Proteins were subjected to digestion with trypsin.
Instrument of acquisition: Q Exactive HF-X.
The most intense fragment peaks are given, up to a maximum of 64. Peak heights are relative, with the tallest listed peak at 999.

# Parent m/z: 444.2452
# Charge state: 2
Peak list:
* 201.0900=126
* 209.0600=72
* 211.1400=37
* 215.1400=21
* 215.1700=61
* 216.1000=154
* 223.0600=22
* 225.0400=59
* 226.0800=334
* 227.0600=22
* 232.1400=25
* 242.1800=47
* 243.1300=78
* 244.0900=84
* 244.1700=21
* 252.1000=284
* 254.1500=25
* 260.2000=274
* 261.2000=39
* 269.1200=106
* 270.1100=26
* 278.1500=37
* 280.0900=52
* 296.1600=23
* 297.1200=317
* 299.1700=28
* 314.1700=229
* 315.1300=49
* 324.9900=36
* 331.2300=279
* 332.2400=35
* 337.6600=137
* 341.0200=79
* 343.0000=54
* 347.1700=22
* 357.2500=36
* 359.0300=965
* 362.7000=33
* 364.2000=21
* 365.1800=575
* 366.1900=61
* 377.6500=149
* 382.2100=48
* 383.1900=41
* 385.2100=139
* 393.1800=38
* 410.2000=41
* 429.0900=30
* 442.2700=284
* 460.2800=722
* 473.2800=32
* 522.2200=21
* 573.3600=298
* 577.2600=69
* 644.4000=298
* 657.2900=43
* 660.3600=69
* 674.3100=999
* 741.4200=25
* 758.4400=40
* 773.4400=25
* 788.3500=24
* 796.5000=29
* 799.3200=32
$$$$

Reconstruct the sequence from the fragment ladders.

The precursor's neutral mass is 886.476 Da, given m/z 444.2452 and charge 2+.

With water plus a proton (19.018) as the starting point, the y ladder from the C-terminus reads:
y2 260.2000: +241.1822 = a gap that may be K + L/I (this step gives no order)
y3 331.2300: +71.0300 = A
y4 460.2800: +129.0500 = E
y5 573.3600: +113.0800 = L/I
y6 644.4000: +71.0400 = A
y7 758.4400: +114.0400 = N
The gap from the last y ion to the whole peptide (MH+) is 129.04, which corresponds to E

Series: b; read from: N-terminus; start: a proton (1.007):
b2 244.0900: +243.0827 = a gap that may be D + Q, or E + N, or G + W (this step gives no order)
b3 315.1300: +71.0400 = A

Combined: ENALEA{241.1822}. These steps give only the mass of each gap. Read L as L or I.

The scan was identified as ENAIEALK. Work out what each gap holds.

The gap of 241.1822 is LK, calculated 241.179.
Total: 886.476 Da calculated, 886.476 Da from the precursor.

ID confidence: 99%
What each peak is:
m/z 260.2000: y_2
m/z 331.2300: y_3
m/z 460.2800: y_4
m/z 573.3600: y_5
m/z 644.4000: y_6
m/z 758.4400: y_7
m/z 244.0900: b_2
m/z 315.1300: b_3
m/z 442.2700: y_4-18
m/z 741.4200: y_7-17
m/z 226.0800: b_2-18
m/z 297.1200: b_3-18
m/z 410.2000: b_4-18
m/z 216.1000: a_2
m/z 296.1600: int AIE-18
m/z 299.1700: int NAI
m/z 314.1700: int AIE
m/z 385.2100: int AIEA